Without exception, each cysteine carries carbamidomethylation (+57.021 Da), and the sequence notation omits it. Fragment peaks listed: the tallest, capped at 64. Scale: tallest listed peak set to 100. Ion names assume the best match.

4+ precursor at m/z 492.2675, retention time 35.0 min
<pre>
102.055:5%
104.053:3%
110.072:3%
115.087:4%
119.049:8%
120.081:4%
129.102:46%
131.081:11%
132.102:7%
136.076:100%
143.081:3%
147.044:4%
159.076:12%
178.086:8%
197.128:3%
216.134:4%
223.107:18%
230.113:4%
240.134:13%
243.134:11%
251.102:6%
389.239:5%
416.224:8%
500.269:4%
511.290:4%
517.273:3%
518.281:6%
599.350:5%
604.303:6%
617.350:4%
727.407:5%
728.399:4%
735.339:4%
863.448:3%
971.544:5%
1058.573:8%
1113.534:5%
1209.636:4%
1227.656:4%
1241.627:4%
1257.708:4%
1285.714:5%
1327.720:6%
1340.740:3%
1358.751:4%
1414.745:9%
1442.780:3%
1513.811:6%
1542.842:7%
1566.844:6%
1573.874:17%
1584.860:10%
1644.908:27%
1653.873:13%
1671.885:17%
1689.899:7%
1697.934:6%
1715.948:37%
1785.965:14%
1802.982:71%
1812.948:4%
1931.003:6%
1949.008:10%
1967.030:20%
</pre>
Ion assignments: y1 (132.102) | y3 (389.239) | y4 (518.281) | y5 (617.350) | y11 (1358.751) | y13 (1573.874) | y14 (1644.908) | y15 (1715.948) | y16 (1802.982) | b2 (251.102) | y2-H2O (243.134) | y4-H2O (500.269) | y11-H2O (1340.740) | y15-H2O (1697.934) | y16-NH3 (1785.965) | a2 (223.107) | int(AA-CO) (115.087) | int(SA-CO) (131.081) | int(AA) (143.081) | int(SA) (159.076) | int(SK) (216.134) | int(SAA) (230.113) | imm. E (102.055) | imm. Y (136.076)
Best candidate: YSAASKEKKLDQVEKEL
Estimated probability: 99%
Mods: none; Formula: C86H144N22O30; Calculated monoisotopic mass: 1965.0419 Da; Explained intensity: 56%; Bond coverage: 9 of 16; Protein match: ATP synthase peripheral stalk subunit OSCP, mitochondrial (Atp5po, Q9DB20); Stretches of unproven order: S5-K6, E7-Q12, K15-E16

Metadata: Sample from Mus musculus. These peptides were analyzed without prior protease digestion. Recorded on Q Exactive.